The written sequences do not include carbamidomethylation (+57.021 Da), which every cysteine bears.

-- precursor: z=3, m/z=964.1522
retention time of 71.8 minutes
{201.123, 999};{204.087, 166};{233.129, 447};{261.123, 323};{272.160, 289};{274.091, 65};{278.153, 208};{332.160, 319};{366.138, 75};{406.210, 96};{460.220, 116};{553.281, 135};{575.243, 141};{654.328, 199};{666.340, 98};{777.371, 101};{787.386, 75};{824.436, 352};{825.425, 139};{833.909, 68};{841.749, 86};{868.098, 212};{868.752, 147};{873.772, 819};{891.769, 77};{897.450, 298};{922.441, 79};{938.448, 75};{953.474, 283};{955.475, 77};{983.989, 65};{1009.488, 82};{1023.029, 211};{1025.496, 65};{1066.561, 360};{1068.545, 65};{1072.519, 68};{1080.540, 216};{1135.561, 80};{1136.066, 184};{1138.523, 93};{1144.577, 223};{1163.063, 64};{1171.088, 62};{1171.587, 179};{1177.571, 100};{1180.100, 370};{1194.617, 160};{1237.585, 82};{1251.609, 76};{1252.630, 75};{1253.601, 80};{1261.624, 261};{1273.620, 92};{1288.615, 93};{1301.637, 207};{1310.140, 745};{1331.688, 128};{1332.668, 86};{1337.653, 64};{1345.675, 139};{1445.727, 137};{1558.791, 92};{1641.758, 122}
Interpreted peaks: 278.153 = y2 | 406.210 = y3 | 553.281 = y4 | 654.328 = y5 | 824.436 = y7 | 953.474 = y8 | 1066.561 = y9 | 1194.617 = y10 | 1331.688 = y11 | 666.340 = y11^2+ | 1558.791 = y13 | 1023.029 = y17^2+ | 1080.540 = y18^2+ | 1144.577 = y19^2+ | 1180.100 = y20^2+ | 1261.624 = y21^2+ | 1310.140 = y22^2+ | 873.772 = y22^3+ | 1345.675 = y23^2+ | 897.450 = y23^3+ | 201.123 = b2 | 272.160 = b3 | 1445.727 = b13 | 261.123 = y2-NH3 | 1135.561 = y19-H2O^2+ | 1136.066 = y19-NH3^2+ | 1171.088 = y20-H2O^2+ | 1171.587 = y20-NH3^2+ | 1252.630 = y21-H2O^2+ | 1301.637 = y22-NH3^2+ | 1025.496 = b18-NH3^2+ | 332.160 = internal APY | 460.220 = internal PYAQ | 575.243 = internal PYAQD
Putative IDs:
  SLAPYAQDTQEKLNHQLEGLTFQMK (confidence 99%)
Theoretical neutral mass: 2889.4331 Da
Error: +0.6 ppm
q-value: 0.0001
Organism: Homo sapiens
Order not shown by the fragments: S1-L2, T9-K12, G19-L20, M24-K25

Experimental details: This one is from Homo sapiens. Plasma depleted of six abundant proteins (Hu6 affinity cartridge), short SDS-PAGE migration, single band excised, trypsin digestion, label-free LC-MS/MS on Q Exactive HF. Sample details: material: depleted plasma; treatment: adalimumab; clinical group: axial spondyloarthritis, non-responder. The proteins had been digested by trypsin. Spectra were acquired on Q Exactive HF.